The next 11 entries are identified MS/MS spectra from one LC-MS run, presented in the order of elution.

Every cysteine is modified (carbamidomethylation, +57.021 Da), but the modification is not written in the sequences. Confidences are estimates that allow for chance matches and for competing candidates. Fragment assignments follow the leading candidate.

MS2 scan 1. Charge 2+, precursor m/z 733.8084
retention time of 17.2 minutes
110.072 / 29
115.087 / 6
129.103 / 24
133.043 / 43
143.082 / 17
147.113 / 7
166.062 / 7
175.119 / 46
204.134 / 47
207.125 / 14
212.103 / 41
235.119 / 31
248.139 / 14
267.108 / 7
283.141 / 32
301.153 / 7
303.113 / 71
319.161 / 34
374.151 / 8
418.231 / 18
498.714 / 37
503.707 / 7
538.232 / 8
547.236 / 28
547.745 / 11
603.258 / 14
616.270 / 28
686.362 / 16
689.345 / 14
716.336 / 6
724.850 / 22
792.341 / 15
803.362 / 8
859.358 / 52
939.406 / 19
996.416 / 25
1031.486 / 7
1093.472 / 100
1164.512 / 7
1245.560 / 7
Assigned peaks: [(175.119, "y1"), (616.270, "y4"), (859.358, "y7"), (996.416, "y8"), (498.714, "y8^2"), (1093.472, "y9"), (547.236, "y9^2"), (1164.512, "y10"), (143.082, "b2"), (303.113, "b3"), (374.151, "b4"), (538.232, "y9-H2O^2"), (115.087, "a2"), (207.125, "internal PH-CO"), (235.119, "internal PH"), (110.072, "Imm-H"), (133.043, "Imm-C(cam)")]
Candidate: AACAPHGADYYDR (prob. 99%)

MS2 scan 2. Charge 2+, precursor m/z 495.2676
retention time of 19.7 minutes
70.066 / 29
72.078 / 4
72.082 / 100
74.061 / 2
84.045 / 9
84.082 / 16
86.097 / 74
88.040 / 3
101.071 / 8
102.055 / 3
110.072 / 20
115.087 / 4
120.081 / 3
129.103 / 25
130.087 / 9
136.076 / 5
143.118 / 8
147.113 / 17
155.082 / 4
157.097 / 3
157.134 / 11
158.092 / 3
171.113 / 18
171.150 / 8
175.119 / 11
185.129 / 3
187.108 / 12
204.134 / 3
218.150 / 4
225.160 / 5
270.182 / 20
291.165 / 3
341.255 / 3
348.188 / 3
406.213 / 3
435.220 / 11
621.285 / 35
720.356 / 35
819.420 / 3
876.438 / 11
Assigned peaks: [(147.113, "y1"), (204.134, "y2"), (291.165, "y3"), (348.188, "y4"), (435.220, "y5"), (621.285, "y7"), (720.356, "y8"), (819.420, "y9"), (876.438, "y10"), (171.113, "b2"), (270.182, "b3"), (129.103, "y1-H2O"), (130.087, "y1-NH3"), (187.108, "y2-NH3"), (143.118, "a2"), (157.097, "internal GV"), (72.082, "Imm-V"), (84.045, "Imm-E-H2O"), (84.082, "Imm-K-NH3"), (86.097, "Imm-L/I"), (102.055, "Imm-E")]
Candidate: LGVVGESGSGK (prob. 99%)

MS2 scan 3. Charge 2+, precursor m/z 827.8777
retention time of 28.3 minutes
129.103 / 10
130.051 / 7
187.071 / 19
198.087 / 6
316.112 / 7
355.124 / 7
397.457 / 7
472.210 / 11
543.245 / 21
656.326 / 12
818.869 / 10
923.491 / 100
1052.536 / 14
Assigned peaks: [(472.210, "y3"), (543.245, "y4"), (656.326, "y5"), (923.491, "y8"), (1052.536, "y9"), (187.071, "b2"), (355.124, "b4-H2O"), (818.869, "p-H2O^2"), (316.112, "internal GEE")]
Candidate: EGGEETEPGLIAHCR (prob. 90%)

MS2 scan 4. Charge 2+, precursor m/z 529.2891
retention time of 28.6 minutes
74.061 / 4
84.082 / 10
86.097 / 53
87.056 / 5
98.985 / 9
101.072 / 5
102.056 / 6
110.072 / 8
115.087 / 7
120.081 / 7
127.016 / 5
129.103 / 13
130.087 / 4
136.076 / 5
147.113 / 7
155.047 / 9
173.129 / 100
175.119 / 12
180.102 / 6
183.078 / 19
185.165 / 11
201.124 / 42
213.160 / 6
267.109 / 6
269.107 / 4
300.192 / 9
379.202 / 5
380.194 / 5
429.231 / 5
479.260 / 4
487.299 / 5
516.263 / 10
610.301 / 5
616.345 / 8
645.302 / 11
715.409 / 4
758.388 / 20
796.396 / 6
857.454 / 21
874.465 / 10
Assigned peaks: [(147.113, "y1"), (379.202, "y3"), (516.263, "y4"), (645.302, "y5"), (758.388, "y6"), (857.454, "y7"), (429.231, "y7^2"), (201.124, "b2"), (300.192, "b3"), (129.103, "y1-H2O"), (130.087, "y1-NH3"), (173.129, "a2"), (185.165, "internal IV-CO"), (213.160, "internal IV"), (267.109, "internal EH"), (269.107, "internal HM"), (380.194, "internal IEH"), (479.260, "internal VIEH"), (74.061, "Imm-T"), (84.082, "Imm-K-NH3"), (86.097, "Imm-L/I"), (102.056, "Imm-E"), (110.072, "Imm-H")]
Candidate: SIVIEHMTK (prob. 99%)

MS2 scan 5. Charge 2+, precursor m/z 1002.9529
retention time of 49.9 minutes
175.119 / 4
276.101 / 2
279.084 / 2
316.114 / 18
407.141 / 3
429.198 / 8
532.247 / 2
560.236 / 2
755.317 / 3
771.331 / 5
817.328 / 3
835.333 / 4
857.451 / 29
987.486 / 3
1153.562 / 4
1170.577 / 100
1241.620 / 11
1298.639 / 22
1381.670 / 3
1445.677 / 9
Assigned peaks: [(175.119, "y1"), (857.451, "y7"), (1170.577, "y10"), (1241.620, "y11"), (1298.639, "y12"), (1445.677, "y13"), (316.114, "b3"), (429.198, "b4"), (560.236, "b5"), (835.333, "b8"), (1153.562, "y10-NH3"), (1381.670, "y13-CH4SO"), (771.331, "b8-CH4SO"), (817.328, "b8-H2O"), (532.247, "a5"), (276.101, "internal M(ox)GA"), (279.084, "internal MM(ox)"), (407.141, "internal MM(ox)GA")]
Candidate: AEDLMM(ox)GAPSEPTNEQLR (prob. 90%)

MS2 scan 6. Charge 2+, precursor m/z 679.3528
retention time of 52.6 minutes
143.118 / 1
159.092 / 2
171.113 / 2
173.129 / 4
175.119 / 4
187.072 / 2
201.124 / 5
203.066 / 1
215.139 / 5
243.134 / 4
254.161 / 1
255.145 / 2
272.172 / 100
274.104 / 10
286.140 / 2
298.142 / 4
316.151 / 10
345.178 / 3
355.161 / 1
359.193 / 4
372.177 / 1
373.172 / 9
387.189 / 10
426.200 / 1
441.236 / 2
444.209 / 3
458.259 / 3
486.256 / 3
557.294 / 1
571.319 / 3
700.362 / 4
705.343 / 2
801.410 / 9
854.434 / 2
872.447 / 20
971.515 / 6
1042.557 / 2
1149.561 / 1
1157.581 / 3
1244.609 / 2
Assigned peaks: [(175.119, "y1"), (272.172, "y2"), (571.319, "y5"), (700.362, "y6"), (801.410, "y7"), (872.447, "y8"), (1042.557, "y10"), (1157.581, "y11"), (1244.609, "y12"), (201.124, "b2"), (316.151, "b3"), (387.189, "b4"), (486.256, "b5"), (557.294, "b6"), (254.161, "y2-H2O"), (255.145, "y2-NH3"), (854.434, "y8-H2O"), (298.142, "b3-H2O"), (173.129, "a2"), (359.193, "a4"), (458.259, "a5"), (143.118, "internal AV-CO"), (171.113, "internal AV"), (187.072, "internal DA"), (203.066, "internal SD"), (215.139, "internal EL-CO"), (243.134, "internal EL"), (274.104, "internal SDA"), (286.140, "internal DAV"), (373.172, "internal SDAV")]
Candidate: ISDAVATELADPR (prob. 99%)

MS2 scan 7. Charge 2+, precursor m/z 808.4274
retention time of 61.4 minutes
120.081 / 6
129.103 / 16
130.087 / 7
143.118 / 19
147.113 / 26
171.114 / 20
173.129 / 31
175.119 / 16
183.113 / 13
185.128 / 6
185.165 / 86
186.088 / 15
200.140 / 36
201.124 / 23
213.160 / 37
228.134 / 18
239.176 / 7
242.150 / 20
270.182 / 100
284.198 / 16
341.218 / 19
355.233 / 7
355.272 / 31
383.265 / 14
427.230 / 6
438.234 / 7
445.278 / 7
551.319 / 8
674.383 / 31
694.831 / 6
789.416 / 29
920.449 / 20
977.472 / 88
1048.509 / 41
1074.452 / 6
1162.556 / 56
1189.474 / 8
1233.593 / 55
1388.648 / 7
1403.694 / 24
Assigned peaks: [(147.113, "y1"), (445.278, "y4"), (674.383, "y6"), (789.416, "y7"), (920.449, "y8"), (977.472, "y9"), (1048.509, "y10"), (1162.556, "y11"), (1233.593, "y12"), (1403.694, "y14"), (213.160, "b2"), (270.182, "b3"), (383.265, "b4"), (129.103, "y1-H2O"), (130.087, "y1-NH3"), (551.319, "b6-NH3"), (185.165, "a2"), (355.272, "a4"), (143.118, "internal IG-CO"), (171.114, "internal IG"), (185.128, "internal LA"), (186.088, "internal AN"), (242.150, "internal GLA"), (284.198, "internal IGL"), (355.233, "internal IGLA"), (427.230, "internal QNAI")]
Candidate: VIGLANAGMDTQNAIK (prob. 99%)

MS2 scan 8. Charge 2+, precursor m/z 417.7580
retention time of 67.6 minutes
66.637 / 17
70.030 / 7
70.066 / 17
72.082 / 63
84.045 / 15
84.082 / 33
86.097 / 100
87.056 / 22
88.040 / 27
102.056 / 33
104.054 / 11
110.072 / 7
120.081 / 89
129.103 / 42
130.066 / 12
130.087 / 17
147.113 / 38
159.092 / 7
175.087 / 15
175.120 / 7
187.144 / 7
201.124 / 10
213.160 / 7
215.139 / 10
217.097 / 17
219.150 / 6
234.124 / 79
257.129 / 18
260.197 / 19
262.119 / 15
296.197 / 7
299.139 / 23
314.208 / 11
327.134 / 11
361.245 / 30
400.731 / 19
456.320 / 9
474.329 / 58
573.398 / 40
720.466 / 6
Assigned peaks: [(147.113, "y1"), (260.197, "y2"), (361.245, "y3"), (474.329, "y4"), (573.398, "y5"), (720.466, "y6"), (262.119, "b2"), (129.103, "y1-H2O"), (130.087, "y1-NH3"), (456.320, "y4-H2O"), (87.056, "a1"), (234.124, "a2"), (187.144, "internal LT-CO"), (213.160, "internal VL"), (215.139, "internal LT"), (296.197, "internal VLT-H2O"), (314.208, "internal VLT"), (72.082, "Imm-V"), (84.082, "Imm-K-NH3"), (86.097, "Imm-L/I"), (120.081, "Imm-F")]
Candidate: NFVLTLK (prob. 99%)

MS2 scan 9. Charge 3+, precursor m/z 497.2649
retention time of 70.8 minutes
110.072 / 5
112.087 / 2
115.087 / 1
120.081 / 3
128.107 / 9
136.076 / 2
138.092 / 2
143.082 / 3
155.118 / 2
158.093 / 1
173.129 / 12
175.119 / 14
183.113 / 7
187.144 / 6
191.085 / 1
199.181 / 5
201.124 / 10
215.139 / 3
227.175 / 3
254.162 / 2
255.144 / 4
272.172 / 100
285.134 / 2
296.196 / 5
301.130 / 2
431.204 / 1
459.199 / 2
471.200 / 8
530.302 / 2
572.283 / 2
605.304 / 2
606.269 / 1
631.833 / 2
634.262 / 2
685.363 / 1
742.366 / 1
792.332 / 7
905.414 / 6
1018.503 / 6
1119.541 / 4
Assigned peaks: [(175.119, "y1"), (272.172, "y2"), (605.304, "y5"), (742.366, "y6"), (201.124, "b2"), (158.093, "y1-NH3"), (254.162, "y2-H2O"), (255.144, "y2-NH3"), (183.113, "b2-H2O"), (296.196, "b3-H2O"), (173.129, "a2"), (187.144, "internal TL-CO"), (199.181, "internal LL-CO"), (215.139, "internal TL"), (227.175, "internal LL"), (285.134, "internal HF"), (301.130, "internal YH"), (459.199, "internal GTYH"), (471.200, "internal HFAD"), (110.072, "Imm-H"), (112.087, "Imm-R-NH3"), (120.081, "Imm-F"), (136.076, "Imm-Y")]
Candidate: VTLLGTYHFADPR (prob. 99%)

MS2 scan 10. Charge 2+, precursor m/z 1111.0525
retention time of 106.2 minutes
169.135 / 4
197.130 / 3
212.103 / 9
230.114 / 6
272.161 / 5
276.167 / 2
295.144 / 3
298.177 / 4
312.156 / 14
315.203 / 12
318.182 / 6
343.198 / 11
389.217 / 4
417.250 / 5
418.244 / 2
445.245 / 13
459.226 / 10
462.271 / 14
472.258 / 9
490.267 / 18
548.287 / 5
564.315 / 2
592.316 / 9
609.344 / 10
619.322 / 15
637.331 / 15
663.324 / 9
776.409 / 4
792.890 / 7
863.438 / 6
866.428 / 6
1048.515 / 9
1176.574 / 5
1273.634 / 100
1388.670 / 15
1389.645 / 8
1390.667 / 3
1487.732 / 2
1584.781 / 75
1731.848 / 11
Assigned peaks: [(276.167, "y2"), (418.244, "y4"), (663.324, "y7"), (776.409, "y8"), (863.438, "y9"), (1048.515, "y11"), (1176.574, "y13"), (1273.634, "y14"), (1388.670, "y15"), (1487.732, "y16"), (1584.781, "y17"), (792.890, "y17^2"), (1731.848, "y18"), (866.428, "y18^2"), (230.114, "b3"), (343.198, "b4"), (490.267, "b5"), (637.331, "b6"), (212.103, "b3-H2O"), (472.258, "b5-H2O"), (619.322, "b6-H2O"), (315.203, "a4"), (462.271, "a5"), (609.344, "a6"), (169.135, "internal PV-CO"), (197.130, "internal PV"), (272.161, "internal TGL"), (295.144, "internal FF"), (312.156, "internal PVD"), (318.182, "internal GLF"), (459.226, "internal FPVD")]
Candidate: ATGLFFPVDPGANASLGGMAATR (prob. 99%)

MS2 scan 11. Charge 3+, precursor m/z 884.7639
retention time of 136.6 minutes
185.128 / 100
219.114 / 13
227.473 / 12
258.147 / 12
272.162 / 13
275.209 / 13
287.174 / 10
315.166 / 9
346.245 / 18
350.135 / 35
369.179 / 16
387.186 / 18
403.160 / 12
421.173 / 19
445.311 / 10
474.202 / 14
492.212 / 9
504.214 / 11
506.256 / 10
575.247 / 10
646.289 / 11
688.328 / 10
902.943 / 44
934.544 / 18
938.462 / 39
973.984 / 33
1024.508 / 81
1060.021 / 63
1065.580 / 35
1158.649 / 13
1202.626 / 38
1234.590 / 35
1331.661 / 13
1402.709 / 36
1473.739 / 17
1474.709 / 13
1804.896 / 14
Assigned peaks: [(275.209, "y2"), (346.245, "y3"), (445.311, "y4"), (934.544, "y9"), (1065.580, "y10"), (1202.626, "y11"), (1331.661, "y12"), (1402.709, "y13"), (1473.739, "y14"), (1804.896, "y17"), (902.943, "y17^2"), (938.462, "y18^2"), (973.984, "y19^2"), (1024.508, "y20^2"), (1060.021, "y21^2"), (1234.590, "y24^2"), (185.128, "b2"), (272.162, "b3"), (387.186, "b4"), (369.179, "b4-H2O"), (688.328, "b7-H2O"), (219.114, "internal FA"), (315.166, "internal ATAA"), (350.135, "internal SDF"), (421.173, "internal SDFA")]
Candidate: ALSDFATAAAEMAAEHMAAFAEVAKK (prob. 99%)

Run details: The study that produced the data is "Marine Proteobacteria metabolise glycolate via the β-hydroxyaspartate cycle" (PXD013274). The sample analysed here came from Paracoccus denitrificans PD1222. Sample conditions: strain: PD1222; material: cells; time: mid-exponential phase; extract: SDS lysate, tryptic peptides (SP3). Proteins were subjected to digestion with trypsin. Acquisition was done on Q Exactive.